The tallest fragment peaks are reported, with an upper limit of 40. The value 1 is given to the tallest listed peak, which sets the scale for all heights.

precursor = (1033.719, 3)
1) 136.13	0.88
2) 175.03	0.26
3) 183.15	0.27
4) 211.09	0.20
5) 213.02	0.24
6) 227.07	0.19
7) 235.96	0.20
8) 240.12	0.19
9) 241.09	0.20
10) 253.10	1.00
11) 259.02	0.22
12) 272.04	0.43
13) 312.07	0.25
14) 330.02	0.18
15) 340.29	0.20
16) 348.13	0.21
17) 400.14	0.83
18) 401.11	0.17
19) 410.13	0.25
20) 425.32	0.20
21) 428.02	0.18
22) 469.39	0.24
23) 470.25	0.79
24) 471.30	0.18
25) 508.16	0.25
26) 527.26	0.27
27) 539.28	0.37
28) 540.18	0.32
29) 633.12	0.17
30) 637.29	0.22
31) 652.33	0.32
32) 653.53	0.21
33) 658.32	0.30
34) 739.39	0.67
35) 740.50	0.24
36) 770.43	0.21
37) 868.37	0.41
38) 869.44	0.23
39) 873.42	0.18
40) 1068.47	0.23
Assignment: DHFPIEEAEEEDTS[Phospho]S[Phospho]QEESIS[Phospho]PTPR
Certainty: speculative
Competing matches: DHFPIEEAEEEDT[Phospho]SS[Phospho]QEESIS[Phospho]PTPR [speculative]; DHFPIEEAEEEDT[Phospho]S[Phospho]SQEESIS[Phospho]PTPR [speculative]; DHFPIEEAEEEDTSS[Phospho]QEES[Phospho]IS[Phospho]PTPR [speculative]
Ion assignments, assuming the first: y1+ = 175.03 | b2+ = 253.10 | y2+ = 272.04 | b3+ = 400.14 | b3+ 13C = 401.11 | y4+ = 470.25 | y4+ 13C = 471.30 | y5-H3PO4+ = 539.28 | y5+ = 637.29 | y6-H3PO4+ = 652.33 | b6+ or y7-H3PO4+ = 739.39 | y12-H2O++ = 770.43 | b7+ = 868.37 | b7+ 13C = 869.44 | b9+ = 1068.47

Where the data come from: This one is from Mus musculus. Note that the instrument was Orbitrap Fusion Lumos. Fragment tolerance: 0.5 m/z.